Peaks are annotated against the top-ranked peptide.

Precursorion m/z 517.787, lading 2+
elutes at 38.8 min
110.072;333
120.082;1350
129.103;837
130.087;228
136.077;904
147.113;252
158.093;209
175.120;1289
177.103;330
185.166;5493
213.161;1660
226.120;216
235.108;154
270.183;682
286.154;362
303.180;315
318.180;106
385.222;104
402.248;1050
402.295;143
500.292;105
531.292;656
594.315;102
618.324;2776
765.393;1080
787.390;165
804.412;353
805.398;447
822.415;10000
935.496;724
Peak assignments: 120.082: imm. F, 158.093: y1-NH3, 175.120: y1, 185.166: a2, 213.161: b2, 235.108: internal-FS, 270.183: b3, 286.154: y2-NH3, 303.180: y2, 385.222: y3-NH3, 402.248: y3, 531.292: y4, 618.324: y5, 765.393: y6, 804.412: y7-H2O, 822.415: y7, 935.496: y8
Suggested sequence: VLGFSEVQR - 99%
Modified residues: none | Molecular formula: C46H75N13O14 | Monoisotopic mass: 1033.5556 Da | Protein: Histone-lysine N-methyltransferase SETMAR (SETMAR, Q53H47) | Protein's organism: Homo sapiens | Measured neutral mass: 1033.559 Da | Order taken from the database: none

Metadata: Organism(s): Homo sapiens. Ions fragmented via HCD.